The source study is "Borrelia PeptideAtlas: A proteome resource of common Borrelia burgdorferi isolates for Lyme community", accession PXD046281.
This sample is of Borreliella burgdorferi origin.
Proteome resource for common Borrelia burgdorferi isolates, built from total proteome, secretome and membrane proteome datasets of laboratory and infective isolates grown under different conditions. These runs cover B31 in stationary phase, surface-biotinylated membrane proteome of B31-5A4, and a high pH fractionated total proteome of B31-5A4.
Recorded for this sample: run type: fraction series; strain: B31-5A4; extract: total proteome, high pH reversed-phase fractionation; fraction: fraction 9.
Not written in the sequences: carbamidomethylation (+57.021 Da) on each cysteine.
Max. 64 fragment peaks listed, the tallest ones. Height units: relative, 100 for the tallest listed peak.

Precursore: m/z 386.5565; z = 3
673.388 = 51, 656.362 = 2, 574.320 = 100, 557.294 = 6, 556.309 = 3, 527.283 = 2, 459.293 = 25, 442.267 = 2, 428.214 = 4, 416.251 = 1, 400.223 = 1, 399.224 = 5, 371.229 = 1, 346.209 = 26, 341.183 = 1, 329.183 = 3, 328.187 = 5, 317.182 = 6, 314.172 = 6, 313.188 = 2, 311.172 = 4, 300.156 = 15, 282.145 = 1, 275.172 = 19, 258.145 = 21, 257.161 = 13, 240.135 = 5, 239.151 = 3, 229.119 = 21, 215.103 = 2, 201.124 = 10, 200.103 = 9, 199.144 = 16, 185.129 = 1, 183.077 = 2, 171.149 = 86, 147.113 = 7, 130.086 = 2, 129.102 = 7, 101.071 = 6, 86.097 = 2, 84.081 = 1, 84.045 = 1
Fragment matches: y1 +K (147.113), y5 (574.320), y6 +V (673.388), b2 +(ac)-SK (258.145), b3 +I (371.229), y1-H2O (129.102), y1-NH3 (130.086), y5-H2O (556.309), y5-NH3 (557.294), y6-NH3 (656.362), b2-H2O (240.135), LA internal (185.129), VE-CO internal (201.124), VE internal (229.119), ELA internal (314.172), ELAN internal (428.214), immonium E-H2O (84.045), immonium K-NH3 (84.081), immonium L/I (86.097)
Peptide: (ac)-SKINVELANK, probability 99%
Monoisotopic mass: 1156.6452 Da
Matched intensity: 49%
Bonds covered: 5 of 9
Measured neutral mass: 1156.648 Da